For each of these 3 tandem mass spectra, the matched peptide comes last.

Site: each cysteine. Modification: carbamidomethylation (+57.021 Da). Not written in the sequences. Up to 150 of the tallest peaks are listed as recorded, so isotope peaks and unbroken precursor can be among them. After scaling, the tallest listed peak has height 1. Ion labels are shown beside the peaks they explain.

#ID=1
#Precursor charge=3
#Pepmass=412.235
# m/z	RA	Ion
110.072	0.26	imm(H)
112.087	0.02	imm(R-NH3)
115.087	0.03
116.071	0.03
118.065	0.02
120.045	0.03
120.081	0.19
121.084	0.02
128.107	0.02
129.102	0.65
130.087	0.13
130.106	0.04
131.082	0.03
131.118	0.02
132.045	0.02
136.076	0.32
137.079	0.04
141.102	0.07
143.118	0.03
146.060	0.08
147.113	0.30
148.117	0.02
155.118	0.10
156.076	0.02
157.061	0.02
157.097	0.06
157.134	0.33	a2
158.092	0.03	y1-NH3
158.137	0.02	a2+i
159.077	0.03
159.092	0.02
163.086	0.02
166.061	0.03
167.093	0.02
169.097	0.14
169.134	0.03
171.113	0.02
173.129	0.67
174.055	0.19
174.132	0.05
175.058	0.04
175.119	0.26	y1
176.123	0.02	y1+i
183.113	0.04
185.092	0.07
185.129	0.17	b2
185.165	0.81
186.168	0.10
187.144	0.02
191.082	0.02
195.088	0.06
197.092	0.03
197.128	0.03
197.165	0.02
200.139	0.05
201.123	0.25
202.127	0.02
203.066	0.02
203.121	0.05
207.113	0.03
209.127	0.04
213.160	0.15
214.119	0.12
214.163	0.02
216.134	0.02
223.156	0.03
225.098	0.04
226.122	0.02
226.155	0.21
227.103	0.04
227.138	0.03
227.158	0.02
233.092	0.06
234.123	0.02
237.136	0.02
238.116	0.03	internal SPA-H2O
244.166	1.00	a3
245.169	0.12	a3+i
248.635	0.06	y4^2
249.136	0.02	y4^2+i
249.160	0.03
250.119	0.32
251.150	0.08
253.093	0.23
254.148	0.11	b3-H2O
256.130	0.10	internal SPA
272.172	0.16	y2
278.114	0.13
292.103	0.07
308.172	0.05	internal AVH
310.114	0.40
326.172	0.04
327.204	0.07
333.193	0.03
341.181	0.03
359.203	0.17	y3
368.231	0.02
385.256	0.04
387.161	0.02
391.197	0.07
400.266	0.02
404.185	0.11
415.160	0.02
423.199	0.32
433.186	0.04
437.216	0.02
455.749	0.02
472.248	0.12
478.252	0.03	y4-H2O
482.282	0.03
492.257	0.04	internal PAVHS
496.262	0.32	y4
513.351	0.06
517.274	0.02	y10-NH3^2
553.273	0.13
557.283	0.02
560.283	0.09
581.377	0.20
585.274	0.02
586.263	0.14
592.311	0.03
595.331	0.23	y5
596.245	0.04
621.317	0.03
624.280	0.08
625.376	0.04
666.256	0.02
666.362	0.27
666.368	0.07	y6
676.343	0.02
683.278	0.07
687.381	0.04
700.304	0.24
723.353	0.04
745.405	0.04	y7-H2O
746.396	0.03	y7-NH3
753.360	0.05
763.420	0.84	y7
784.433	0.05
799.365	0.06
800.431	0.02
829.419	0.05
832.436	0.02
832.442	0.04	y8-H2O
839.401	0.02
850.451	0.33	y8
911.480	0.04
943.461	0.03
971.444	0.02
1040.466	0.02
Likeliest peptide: LASLSPAVHSPR
Assignment confidence: high, 99%
Calculated monoisotopic mass: 1233.6830 Da
Explained intensity: 32%
Bond coverage: 9 of 11
Order taken from the database: L1-A2, S3-L4

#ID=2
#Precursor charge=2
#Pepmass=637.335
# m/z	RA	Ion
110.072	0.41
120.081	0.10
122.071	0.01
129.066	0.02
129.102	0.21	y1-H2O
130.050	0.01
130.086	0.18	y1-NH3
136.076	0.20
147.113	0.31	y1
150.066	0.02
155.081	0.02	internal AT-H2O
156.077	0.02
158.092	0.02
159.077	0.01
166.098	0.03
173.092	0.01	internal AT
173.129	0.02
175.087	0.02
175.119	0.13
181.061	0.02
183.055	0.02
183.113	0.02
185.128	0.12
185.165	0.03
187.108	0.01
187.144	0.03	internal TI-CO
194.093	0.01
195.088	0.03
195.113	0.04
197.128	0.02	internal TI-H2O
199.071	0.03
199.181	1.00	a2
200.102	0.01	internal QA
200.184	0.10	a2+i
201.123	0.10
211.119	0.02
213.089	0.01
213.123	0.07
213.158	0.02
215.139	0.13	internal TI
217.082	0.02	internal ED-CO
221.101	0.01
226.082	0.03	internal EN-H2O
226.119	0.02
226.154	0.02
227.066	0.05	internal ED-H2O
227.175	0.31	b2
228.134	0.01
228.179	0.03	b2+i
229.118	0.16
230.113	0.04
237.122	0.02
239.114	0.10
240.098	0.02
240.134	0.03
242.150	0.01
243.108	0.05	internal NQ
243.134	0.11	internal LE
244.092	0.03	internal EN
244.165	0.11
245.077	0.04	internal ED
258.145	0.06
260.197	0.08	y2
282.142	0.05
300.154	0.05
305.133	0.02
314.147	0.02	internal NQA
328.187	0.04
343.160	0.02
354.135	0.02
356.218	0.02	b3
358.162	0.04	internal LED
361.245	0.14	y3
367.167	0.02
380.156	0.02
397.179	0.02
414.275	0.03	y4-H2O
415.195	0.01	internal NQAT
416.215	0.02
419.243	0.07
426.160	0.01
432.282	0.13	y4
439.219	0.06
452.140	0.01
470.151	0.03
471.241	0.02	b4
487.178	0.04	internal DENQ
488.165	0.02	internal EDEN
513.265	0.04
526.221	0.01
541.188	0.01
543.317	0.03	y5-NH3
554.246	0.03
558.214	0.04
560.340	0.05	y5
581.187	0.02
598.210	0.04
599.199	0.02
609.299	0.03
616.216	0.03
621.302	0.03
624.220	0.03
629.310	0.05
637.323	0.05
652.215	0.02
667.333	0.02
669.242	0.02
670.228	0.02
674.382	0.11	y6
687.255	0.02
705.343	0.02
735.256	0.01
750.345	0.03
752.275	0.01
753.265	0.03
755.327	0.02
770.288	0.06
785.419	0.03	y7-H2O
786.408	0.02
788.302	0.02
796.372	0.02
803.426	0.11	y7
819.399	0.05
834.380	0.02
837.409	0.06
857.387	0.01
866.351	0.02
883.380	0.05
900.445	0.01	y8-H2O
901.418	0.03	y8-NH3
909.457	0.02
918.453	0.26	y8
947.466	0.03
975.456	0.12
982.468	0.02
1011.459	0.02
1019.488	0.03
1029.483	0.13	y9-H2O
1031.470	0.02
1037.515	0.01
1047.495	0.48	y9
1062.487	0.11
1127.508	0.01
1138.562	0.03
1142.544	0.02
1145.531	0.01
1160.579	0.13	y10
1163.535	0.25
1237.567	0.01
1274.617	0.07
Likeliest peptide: ILEDENQATIK
Assignment confidence: high, 99%
Calculated monoisotopic mass: 1272.6561 Da
Explained intensity: 51%
Bond coverage: 10 of 10
Protein: Zinc finger protein 91 isoform X1 (LOC118278924, A0A9R0DHW4)
Protein positions: 92-102
Order taken from the database: none

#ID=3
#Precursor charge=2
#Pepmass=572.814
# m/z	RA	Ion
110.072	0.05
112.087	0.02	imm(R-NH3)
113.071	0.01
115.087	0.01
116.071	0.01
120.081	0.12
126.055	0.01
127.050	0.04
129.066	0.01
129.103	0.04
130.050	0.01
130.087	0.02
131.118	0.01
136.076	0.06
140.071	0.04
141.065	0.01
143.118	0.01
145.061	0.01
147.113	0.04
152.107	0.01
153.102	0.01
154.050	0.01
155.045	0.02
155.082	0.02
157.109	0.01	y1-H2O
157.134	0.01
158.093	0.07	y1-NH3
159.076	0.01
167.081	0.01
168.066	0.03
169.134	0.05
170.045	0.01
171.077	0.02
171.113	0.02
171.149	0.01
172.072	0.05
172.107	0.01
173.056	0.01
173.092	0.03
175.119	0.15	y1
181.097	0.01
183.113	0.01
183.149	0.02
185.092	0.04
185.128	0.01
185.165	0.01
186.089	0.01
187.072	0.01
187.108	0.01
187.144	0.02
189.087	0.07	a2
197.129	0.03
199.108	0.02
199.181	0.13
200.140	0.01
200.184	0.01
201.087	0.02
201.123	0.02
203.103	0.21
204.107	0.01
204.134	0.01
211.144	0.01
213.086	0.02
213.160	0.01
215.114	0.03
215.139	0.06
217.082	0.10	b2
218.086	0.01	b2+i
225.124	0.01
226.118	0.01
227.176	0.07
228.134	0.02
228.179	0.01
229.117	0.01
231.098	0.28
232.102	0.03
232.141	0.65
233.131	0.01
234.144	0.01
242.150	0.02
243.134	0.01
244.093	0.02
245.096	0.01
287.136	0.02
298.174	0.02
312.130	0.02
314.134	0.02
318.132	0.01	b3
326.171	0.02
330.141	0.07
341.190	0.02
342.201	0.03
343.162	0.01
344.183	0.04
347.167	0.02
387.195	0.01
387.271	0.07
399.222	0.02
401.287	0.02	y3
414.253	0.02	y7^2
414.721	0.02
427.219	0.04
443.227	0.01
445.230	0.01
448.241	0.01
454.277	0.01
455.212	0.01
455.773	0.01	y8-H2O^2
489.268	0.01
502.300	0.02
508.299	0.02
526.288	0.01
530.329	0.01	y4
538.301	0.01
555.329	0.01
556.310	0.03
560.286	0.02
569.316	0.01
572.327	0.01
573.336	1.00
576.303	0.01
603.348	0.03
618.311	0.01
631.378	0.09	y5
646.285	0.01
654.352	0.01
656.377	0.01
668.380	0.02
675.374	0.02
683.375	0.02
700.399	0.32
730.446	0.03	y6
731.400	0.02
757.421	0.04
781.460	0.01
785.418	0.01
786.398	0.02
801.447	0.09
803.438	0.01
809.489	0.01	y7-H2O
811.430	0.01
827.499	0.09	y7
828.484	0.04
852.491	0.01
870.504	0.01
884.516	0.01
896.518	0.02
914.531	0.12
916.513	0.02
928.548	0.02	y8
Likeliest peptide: SETPVTELIR
Assignment confidence: fairly high, 90%
Calculated monoisotopic mass: 1143.6136 Da
Explained intensity: 12%
Bond coverage: 7 of 9
Order taken from the database: S1-E2

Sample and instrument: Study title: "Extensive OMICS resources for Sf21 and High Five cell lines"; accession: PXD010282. The study covers Spodoptera frugiperda and Trichoplusia ni. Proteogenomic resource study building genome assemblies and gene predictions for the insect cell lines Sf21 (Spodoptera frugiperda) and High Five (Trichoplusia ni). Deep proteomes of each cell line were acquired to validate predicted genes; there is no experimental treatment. Proteins were digested with trypsin. The software merged each recognised isotope cluster into one peak at charge 1.